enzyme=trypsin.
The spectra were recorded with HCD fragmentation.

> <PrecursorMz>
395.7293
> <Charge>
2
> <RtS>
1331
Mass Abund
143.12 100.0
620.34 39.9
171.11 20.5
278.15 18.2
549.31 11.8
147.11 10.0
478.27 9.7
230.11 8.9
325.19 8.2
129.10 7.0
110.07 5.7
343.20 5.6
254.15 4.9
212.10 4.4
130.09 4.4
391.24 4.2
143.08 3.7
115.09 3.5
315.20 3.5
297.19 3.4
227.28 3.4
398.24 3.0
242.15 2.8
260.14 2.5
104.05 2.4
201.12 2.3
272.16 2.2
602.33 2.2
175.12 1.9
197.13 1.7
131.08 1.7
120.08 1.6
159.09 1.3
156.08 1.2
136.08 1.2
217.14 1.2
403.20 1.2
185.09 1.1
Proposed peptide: GLAASLMK
Conf.: 99%
Formula: C34H63N9O10S
Mass error: +2.8 ppm
Share of listed intensity explained: 87%
Precursor neutral mass: 789.444 Da
Explained peaks: M immonium 104.05, internal AA-CO 115.09, y1-H2O 129.10, y1-NH3 130.09, internal AA 143.08, a2 143.12, y1 147.11, b2 171.11, internal SL 201.12, internal AAS-H2O 212.10, internal AAS 230.11, b3 242.15, internal ASL-H2O 254.15, y2-H2O 260.14, internal ASL 272.16, y2 278.15, internal LAAS 343.20, y3 391.24, internal ASLM 403.20, y4 478.27, y5 549.31, y6-H2O 602.33, y6 620.34